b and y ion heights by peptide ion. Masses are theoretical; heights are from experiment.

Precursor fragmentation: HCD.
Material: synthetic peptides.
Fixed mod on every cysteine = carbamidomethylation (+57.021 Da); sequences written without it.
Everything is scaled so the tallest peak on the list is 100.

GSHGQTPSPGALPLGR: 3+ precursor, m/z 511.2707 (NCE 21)
m=1090.528;h=2 = b12
m=977.444;h=5 = b11
m=964.557;h=1 = y10
m=906.406;h=1 = b10
m=867.505;h=1 = y9
m=780.473;h=14 = y8
m=752.332;h=19 = b8
m=683.420;h=8 = y7
m=626.398;h=4 = y6
m=594.294;h=1 = b13++
m=568.247;h=8 = b6
m=555.361;h=7 = y5
m=545.767;h=17 = b12++
m=533.306;h=1 = y11++
m=489.225;h=19 = b11++
m=482.782;h=6 = y10++
m=467.200;h=3 = b5
m=453.707;h=5 = b10++
m=442.277;h=55 = y4
m=434.256;h=1 = y9++
m=425.196;h=3 = b9++
m=390.740;h=100 = y8++
m=376.670;h=13 = b8++
m=345.224;h=1 = y3
m=339.141;h=1 = b4
m=333.154;h=3 = b7++
m=313.703;h=1 = y6++
m=284.627;h=1 = b6++
m=282.120;h=1 = b3
m=278.184;h=3 = y5++
m=232.140;h=2 = y2
m=221.642;h=12 = y4++
m=175.119;h=1 = y1

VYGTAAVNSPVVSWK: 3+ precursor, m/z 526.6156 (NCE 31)
m=1015.557;h=7 = y9
m=916.489;h=32 = y8
m=802.446;h=29 = y7
m=715.414;h=100 = y6
m=618.361;h=27 = y5
m=563.282;h=26 = b6
m=519.293;h=46 = y4
m=492.245;h=6 = b5
m=420.224;h=52 = y3
m=358.211;h=39 = y6++
m=333.192;h=51 = y2
m=263.139;h=18 = b2
m=147.113;h=64 = y1

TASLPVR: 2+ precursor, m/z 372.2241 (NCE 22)
m=642.393;h=9 = y6
m=571.356;h=100 = y5
m=484.324;h=10 = y4
m=373.208;h=1 = b4
m=371.240;h=34 = y3
m=321.700;h=1 = y6++
m=286.182;h=1 = y5++
m=260.124;h=6 = b3
m=242.666;h=1 = y4++
m=175.119;h=2 = y1
m=173.092;h=32 = b2

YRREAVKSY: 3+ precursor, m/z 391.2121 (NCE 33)
m=775.421;h=5 = b6
m=676.353;h=3 = b5
m=605.315;h=1 = b4
m=567.314;h=1 = y5
m=504.783;h=84 = y8++
m=496.277;h=16 = y4
m=495.778;h=9 = b8++
m=476.273;h=3 = b3
m=452.262;h=100 = b7++
m=426.732;h=1 = y7++
m=388.214;h=15 = b6++
m=338.680;h=20 = b5++
m=320.172;h=2 = b2
m=303.161;h=16 = b4++
m=269.113;h=14 = y2
m=238.640;h=6 = b3++
m=199.108;h=1 = y3++
m=182.081;h=45 = y1

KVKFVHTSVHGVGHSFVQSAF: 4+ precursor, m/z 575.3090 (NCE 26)
m=988.037;h=3 = b18++
m=924.007;h=19 = b17++
m=874.473;h=9 = b16++
m=757.423;h=3 = b14++
m=711.717;h=13 = b20+++
m=688.038;h=39 = b19+++
m=659.027;h=51 = b18+++
m=616.341;h=30 = b17+++
m=583.318;h=19 = b16+++
m=582.338;h=5 = b10++
m=566.278;h=10 = y16+++
m=534.295;h=13 = b15+++
m=505.284;h=3 = b14+++
m=324.155;h=2 = y3
m=237.123;h=12 = y2
m=228.171;h=2 = b2
m=166.086;h=100 = y1

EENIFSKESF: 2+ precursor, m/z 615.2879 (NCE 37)
m=977.457;h=3 = b8
m=971.483;h=4 = y8
m=857.440;h=6 = y7
m=744.356;h=63 = y6
m=597.288;h=81 = y5
m=510.256;h=66 = y4
m=486.219;h=8 = b4
m=382.161;h=7 = y3
m=373.135;h=63 = b3
m=259.092;h=77 = b2
m=253.118;h=33 = y2
m=166.086;h=100 = y1

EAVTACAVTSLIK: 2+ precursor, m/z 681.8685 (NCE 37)
m=1162.650;h=4 = y11
m=1063.582;h=29 = y10
m=962.534;h=27 = y9
m=891.497;h=37 = y8
m=731.466;h=27 = y7
m=660.429;h=22 = y6
m=561.361;h=38 = y5
m=460.313;h=23 = y4
m=446.252;h=5 = y8++
m=401.203;h=2 = b4
m=373.281;h=10 = y3
m=300.155;h=12 = b3
m=260.197;h=17 = y2
m=201.087;h=100 = b2
m=147.113;h=17 = y1

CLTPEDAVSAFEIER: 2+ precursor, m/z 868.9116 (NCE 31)
m=1463.701;h=6 = y13
m=1362.654;h=100 = y12
m=1265.601;h=6 = y11
m=1136.558;h=29 = y10
m=1021.531;h=19 = y9
m=950.494;h=23 = y8
m=851.426;h=51 = y7
m=764.394;h=7 = y6
m=732.354;h=8 = y13++
m=693.357;h=8 = y5
m=681.830;h=17 = y12++
m=546.288;h=5 = y4
m=417.246;h=5 = y3
m=375.170;h=54 = b3
m=274.122;h=48 = b2
m=175.119;h=37 = y1

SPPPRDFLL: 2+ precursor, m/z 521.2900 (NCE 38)
m=954.541;h=1 = y8
m=910.478;h=2 = b8
m=857.488;h=100 = y7
m=797.394;h=5 = b7
m=760.435;h=33 = y6
m=663.382;h=5 = y5
m=650.326;h=4 = b6
m=477.774;h=2 = y8++
m=429.248;h=6 = y7++
m=399.201;h=1 = b7++
m=282.145;h=3 = b3
m=245.186;h=1 = y2
m=185.092;h=16 = b2
m=132.102;h=5 = y1

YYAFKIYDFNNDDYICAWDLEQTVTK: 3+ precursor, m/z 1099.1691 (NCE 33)
m=1463.720;h=24 = y12
m=1350.636;h=100 = y11
m=1190.605;h=39 = y10
m=1119.568;h=61 = y9
m=949.482;h=26 = b7
m=933.489;h=68 = y8
m=818.462;h=36 = y7
m=786.419;h=32 = b6
m=705.378;h=26 = y6
m=673.334;h=15 = b5
m=576.335;h=45 = y5
m=448.277;h=38 = y4
m=398.171;h=41 = b3
m=347.229;h=19 = y3
m=327.134;h=29 = b2
m=248.160;h=52 = y2
m=147.113;h=30 = y1